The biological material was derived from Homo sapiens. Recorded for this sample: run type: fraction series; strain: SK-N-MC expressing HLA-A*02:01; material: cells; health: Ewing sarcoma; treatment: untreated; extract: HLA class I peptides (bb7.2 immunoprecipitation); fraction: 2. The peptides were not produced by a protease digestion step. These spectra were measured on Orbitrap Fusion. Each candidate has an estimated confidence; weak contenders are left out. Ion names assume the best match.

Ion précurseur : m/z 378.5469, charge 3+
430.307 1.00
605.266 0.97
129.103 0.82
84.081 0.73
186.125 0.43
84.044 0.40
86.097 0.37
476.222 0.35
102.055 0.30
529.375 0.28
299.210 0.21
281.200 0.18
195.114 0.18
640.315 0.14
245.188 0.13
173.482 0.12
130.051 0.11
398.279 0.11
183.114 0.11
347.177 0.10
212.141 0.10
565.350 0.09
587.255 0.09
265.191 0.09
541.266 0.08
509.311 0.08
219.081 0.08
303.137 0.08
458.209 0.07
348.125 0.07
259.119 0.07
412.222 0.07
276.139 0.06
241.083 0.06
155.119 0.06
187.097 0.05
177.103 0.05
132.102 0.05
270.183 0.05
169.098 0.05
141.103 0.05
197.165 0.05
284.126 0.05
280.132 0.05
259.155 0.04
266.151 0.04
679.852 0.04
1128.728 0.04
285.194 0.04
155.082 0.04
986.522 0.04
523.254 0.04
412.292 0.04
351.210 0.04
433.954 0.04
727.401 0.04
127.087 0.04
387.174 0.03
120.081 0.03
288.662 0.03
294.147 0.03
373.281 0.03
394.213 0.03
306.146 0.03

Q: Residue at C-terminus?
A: Leucine or isoleucine (L/I)

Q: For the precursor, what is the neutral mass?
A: 1132.619 Da [(m/z − 1.00728) × 3].

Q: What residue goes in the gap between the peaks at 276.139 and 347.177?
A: They sit 71.038 apart, and that matches alanine (A) (residue mass 71.037).

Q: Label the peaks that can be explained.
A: {"132.102": "y1 +L", "245.188": "y2 +L", "373.281": "y3 +K", "430.307": "y4 +G", "529.375": "y5 +V", "265.191": "y5(2+)", "276.139": "b2 +KM[Oxidation]", "347.177": "b3 +A", "476.222": "b4 +E", "605.266": "b5 +E", "303.137": "b5(2+)", "412.292": "y4-H2O", "212.141": "b2-CH4SO", "412.222": "b4-CH4SO", "458.209": "b4-H2O", "541.266": "b5-CH4SO", "587.255": "b5-H2O", "285.194": "internal-VGK", "299.210": "internal-GKL", "348.125": "internal-M[Oxidation]AE", "398.279": "internal-VGKL", "84.044": "immonium E-H2O", "84.081": "immonium K-NH3", "86.097": "immonium L/I", "102.055": "immonium E"}

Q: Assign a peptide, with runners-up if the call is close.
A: KM[Oxidation]AEEVGKLL
ID confidence: 99%

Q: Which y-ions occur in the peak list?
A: y1, y2, y3, y4 and y5.